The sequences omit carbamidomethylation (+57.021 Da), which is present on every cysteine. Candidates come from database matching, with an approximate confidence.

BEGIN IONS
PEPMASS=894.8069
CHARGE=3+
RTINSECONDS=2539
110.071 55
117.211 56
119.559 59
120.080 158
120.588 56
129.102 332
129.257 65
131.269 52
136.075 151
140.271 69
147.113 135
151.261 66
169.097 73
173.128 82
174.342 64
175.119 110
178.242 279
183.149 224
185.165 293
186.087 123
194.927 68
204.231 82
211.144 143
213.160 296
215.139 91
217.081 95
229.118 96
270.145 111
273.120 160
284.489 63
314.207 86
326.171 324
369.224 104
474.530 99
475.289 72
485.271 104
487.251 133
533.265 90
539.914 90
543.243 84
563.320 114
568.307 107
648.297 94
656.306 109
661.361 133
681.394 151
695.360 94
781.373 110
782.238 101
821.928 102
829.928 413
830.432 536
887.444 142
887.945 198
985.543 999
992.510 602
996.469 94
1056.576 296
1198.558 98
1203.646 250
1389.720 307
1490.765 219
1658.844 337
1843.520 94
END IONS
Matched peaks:
| m/z | ion |
|---|---|
| 175.12 | y1 |
| 533.27 | y4 |
| 661.36 | y5 |
| 985.54 | y9 |
| 1056.58 | y10 |
| 1203.65 | y11 |
| 1389.72 | y13 |
| 695.36 | y13(2+) |
| 1490.77 | y14 |
| 1658.84 | y16 |
| 829.93 | y16(2+) |
| 887.44 | y17(2+) |
| 992.51 | y19(2+) |
| 213.16 | b2 |
| 314.21 | b3 |
| 568.31 | b6-H2O |
| 681.39 | b7-H2O |
| 185.17 | a2 |
| 169.10 | internal PA |
| 183.15 | internal LP-CO |
| 186.09 | internal GQ |
| 211.14 | internal LP |
| 215.14 | internal IT |
| 229.12 | internal ID |
| 270.15 | internal PAT |
| 273.12 | internal SGQ |
| 326.17 | internal PID |
| 487.25 | internal KEQT |
| 120.08 | imm F |
| 830.43 | y16(2+)+i |
| 887.95 | y17(2+)+i |
Peptide candidates:
1. VITSGQLPIDPATGEFAPGGIKEQTR, secure
Mods: none
Precursor mass error: -1.3 ppm
Share of listed intensity explained: 69%
Bonds covered: 13 of 25
Precursor neutral mass: 2681.399 Da
Termini: one end was not made by the enzyme
Residues the ladder does not order: V1-I2, S4-L7, P8-I9, P11-A12, G14-E15, P18-I21, E23-T25

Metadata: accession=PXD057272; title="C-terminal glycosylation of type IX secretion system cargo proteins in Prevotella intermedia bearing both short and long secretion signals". Sample source (organism): Prevotella intermedia ATCC 25611 = DSM 20706. Conditions of this sample: strain: ATCC 25611; medium: brain-heart infusion and tryptic soy broth with hemin, vitamin K and cysteine; time: 24 h growth. Proteolysis was carried out with trypsin. Run on Orbitrap Fusion Lumos.